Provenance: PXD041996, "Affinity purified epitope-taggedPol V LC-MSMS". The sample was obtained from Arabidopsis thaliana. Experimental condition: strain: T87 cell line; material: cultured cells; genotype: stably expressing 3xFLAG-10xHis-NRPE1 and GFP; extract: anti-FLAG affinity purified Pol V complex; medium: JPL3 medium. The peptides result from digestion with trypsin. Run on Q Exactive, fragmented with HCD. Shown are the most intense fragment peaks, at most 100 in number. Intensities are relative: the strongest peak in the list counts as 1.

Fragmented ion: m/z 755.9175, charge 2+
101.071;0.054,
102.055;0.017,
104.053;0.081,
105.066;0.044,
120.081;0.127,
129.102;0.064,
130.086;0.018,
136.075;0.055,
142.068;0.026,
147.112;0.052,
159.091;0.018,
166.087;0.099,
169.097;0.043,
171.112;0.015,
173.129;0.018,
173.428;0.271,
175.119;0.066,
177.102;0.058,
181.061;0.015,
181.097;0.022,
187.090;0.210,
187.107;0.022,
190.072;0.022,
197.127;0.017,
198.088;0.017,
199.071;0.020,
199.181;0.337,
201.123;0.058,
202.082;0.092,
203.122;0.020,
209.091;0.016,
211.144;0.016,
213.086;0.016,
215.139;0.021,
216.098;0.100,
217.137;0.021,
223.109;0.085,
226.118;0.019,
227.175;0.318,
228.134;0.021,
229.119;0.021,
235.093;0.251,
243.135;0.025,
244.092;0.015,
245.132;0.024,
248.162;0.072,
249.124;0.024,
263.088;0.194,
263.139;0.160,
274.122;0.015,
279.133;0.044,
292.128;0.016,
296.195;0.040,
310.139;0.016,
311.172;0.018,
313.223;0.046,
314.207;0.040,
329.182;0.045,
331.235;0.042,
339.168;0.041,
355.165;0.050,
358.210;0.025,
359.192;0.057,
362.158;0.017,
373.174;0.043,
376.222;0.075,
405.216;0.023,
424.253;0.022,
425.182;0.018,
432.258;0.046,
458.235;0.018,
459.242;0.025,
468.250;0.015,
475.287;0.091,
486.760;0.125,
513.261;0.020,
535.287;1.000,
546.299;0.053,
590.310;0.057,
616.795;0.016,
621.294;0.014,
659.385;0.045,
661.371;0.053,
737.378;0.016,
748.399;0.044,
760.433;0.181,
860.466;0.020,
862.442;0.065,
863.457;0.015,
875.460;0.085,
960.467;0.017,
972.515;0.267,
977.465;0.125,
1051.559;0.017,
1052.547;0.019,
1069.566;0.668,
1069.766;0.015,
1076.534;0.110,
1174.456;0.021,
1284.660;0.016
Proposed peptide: ILSQPPDTINGSLR, probability 0.99
Molecular formula: C65H111N19O22
Mass error: +3.5 ppm
Explained intensity: 52%
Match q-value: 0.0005
Observed mass: 1509.820 Da
Specificity: one end was not made by the enzyme
Peak identities: 101.071 -> Q immonium, 173.129 -> internal-LS-CO, 175.119 -> y1, 197.127 -> internal-TI-H2O, 198.088 -> internal-SQ-H2O, 199.181 -> a2, 201.123 -> internal-LS, 213.086 -> internal-PD, 215.139 -> internal-TI, 216.098 -> internal-SQ, 226.118 -> internal-QP, 227.175 -> b2, 228.134 -> internal-IN, 296.195 -> b3-H2O, 310.139 -> internal-PPD, 311.172 -> internal-LSQ-H2O, 314.207 -> b3, 329.182 -> internal-LSQ, 358.210 -> y3-NH3, 424.253 -> b4-H2O, 432.258 -> y4, 486.760 -> y9++, 535.287 -> y10++, 546.299 -> y5, 590.310 -> y11-H2O++, 659.385 -> y6, 760.433 -> y7, 875.460 -> y8, 972.515 -> y9, 1051.559 -> y10-H2O, 1052.547 -> y10-NH3, 1069.566 -> y10, 1284.660 -> y12